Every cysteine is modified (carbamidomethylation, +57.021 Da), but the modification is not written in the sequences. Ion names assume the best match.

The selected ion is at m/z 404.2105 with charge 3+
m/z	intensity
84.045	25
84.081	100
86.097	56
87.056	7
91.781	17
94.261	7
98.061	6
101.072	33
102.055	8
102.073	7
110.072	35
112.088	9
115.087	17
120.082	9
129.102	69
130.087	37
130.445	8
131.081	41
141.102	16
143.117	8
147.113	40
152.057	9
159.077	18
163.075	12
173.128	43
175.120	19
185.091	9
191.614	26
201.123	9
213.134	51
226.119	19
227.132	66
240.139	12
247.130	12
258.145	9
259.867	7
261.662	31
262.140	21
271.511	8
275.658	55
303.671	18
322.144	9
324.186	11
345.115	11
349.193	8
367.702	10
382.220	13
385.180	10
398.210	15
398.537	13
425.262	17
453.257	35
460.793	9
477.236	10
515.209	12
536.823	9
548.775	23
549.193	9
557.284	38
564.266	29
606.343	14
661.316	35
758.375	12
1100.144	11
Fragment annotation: 147.113 is y1, 262.140 is y2, 477.236 is y4, 564.266 is y5, 661.316 is y6, 758.375 is y7, 557.284 is y10 2+, 226.119 is b2, 382.220 is b3, 191.614 is b3 2+, 453.257 is b4, 227.132 is b4 2+, 275.658 is b5 2+, 324.186 is b6 2+, 367.702 is b7 2+, 129.102 is y1-H2O, 130.087 is y1-NH3, 548.775 is y10-NH3 2+, 425.262 is a4, 398.210 is precursor-H2O 3+, 398.537 is precursor-NH3 3+, 515.209 is internal-PSSQD, 84.045 is Imm-Q-NH3, 84.081 is Imm-K-NH3, 101.072 is Imm-Q, 112.088 is Imm-R-NH3, 102.073 is Imm-Q isotope
Candidate: PQRAPPSSQDK - almost certain
Theoretical neutral mass: 1209.6102 Da | Precursor error: -0.4 ppm | Bond coverage: 9 of 10 | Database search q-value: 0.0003 | Observed mass: 1209.610 Da

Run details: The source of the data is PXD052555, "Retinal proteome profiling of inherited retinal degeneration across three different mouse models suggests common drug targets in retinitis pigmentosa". Biological source: Mus musculus. Enzymatic digestion was performed using trypsin. Acquired on Q Exactive with HCD.